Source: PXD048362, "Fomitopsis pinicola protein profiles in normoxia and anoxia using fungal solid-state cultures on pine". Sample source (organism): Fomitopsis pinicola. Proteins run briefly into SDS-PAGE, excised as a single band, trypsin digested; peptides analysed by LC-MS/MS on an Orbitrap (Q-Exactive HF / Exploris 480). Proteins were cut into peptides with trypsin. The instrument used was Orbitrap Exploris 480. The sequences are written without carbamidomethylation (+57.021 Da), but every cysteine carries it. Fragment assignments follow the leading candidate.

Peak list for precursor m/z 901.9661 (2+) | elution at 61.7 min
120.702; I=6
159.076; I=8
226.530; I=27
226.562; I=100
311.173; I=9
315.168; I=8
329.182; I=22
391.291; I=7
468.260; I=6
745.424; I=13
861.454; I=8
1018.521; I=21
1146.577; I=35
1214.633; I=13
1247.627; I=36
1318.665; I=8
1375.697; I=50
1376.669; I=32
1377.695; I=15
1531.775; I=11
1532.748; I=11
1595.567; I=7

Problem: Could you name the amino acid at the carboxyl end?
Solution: Arginine (R).

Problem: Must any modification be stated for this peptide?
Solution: No reportable modification.

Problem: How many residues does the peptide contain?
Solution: The peptide is 19 residues long.

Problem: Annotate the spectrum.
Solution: b2+ (159.076), b4-H2O+ (311.173), b4+ (329.182), y6+ (745.424), y9+ (1018.521), y11+ (1146.577), y12+ (1247.627), y13+ (1318.665), y14+ (1375.697), y16+ (1531.775)

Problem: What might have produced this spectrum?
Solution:
1. SALGVGATGAGTDLSQELR: very strong

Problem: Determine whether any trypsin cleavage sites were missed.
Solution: No missed sites.

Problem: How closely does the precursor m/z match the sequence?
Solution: A theoretical m/z of 901.9658 puts the error at +0.4 ppm.

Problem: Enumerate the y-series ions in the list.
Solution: y6, y9, y11, y12, y13, y14 and y16.